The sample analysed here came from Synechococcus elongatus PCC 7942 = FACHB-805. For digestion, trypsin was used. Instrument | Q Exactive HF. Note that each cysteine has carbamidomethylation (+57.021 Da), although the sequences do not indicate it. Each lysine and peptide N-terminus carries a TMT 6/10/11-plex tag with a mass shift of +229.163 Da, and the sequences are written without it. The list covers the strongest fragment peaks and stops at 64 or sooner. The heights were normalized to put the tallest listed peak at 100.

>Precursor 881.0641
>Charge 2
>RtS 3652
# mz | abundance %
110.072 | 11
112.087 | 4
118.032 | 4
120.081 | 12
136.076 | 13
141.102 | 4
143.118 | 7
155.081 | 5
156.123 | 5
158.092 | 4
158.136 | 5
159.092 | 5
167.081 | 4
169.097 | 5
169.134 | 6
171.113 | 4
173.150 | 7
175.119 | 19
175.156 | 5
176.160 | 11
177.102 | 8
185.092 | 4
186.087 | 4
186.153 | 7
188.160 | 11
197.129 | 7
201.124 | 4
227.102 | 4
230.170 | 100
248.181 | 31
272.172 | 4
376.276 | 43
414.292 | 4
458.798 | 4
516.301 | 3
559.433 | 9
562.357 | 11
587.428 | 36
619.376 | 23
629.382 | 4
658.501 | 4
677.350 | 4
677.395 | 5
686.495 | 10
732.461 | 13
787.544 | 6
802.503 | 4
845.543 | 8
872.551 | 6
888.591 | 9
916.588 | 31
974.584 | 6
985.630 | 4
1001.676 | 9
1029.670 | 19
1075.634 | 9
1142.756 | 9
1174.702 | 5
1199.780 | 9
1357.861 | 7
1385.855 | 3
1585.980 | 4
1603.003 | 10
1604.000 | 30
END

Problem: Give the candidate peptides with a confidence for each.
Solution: KVTEILGWK (99%)

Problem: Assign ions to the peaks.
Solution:
159.092 immonium W
230.170 tag ion
376.276 y1
458.798 b4^2
559.433 a1
562.357 y2
587.428 b1
619.376 y3
658.501 a2
686.495 b2
732.461 y4
787.544 b3
845.543 y5
872.551 precursor-NH3^2
888.591 a4
916.588 b4
974.584 y6
1001.676 a5
1029.670 b5
1075.634 y7
1142.756 b6
1174.702 y8
1199.780 b7
1357.861 a8
1385.855 b8

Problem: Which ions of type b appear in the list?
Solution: b1, b2, b3, b4, b5, b6, b7 and b8.